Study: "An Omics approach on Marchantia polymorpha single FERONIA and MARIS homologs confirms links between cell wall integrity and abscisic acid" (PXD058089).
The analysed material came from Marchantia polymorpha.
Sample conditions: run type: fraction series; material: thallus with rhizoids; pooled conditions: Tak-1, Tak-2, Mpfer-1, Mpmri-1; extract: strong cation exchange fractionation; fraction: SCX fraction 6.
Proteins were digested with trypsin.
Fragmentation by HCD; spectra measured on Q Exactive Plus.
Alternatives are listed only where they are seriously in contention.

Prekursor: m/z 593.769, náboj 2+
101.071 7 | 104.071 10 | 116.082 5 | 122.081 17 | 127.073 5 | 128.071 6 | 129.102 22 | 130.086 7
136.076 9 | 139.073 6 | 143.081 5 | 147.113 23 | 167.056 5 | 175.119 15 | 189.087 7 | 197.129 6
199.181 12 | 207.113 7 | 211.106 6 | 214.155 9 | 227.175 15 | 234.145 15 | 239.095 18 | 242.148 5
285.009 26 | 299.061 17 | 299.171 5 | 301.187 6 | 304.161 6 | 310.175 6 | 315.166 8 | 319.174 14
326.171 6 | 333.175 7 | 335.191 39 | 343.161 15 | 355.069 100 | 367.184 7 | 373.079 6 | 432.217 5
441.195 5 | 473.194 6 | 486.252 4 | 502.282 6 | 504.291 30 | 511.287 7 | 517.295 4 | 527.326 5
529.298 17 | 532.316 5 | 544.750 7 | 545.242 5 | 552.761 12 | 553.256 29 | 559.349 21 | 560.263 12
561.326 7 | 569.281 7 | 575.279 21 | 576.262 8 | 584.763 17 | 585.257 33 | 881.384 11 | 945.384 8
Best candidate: QLNDM(+15.99)HQER, probability 90%
Elemental formula: C46H75N17O18S | Theoretical neutral mass: 1185.5197 Da | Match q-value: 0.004 | Taxon: Marchantia polymorpha | Order not shown by the fragments: Q1-L2, N3-M5
Labelled peaks:
a1 101.071
y1 175.119
a2 214.155
b2 242.148
y2 304.161
y3 432.217
y7-CH4SO^2+ 441.195
y7^2+ 473.194
y4 569.281
p-H2O^2+ 584.763
p-NH3^2+ 585.257
y7-CH4SO 881.384
y7 945.384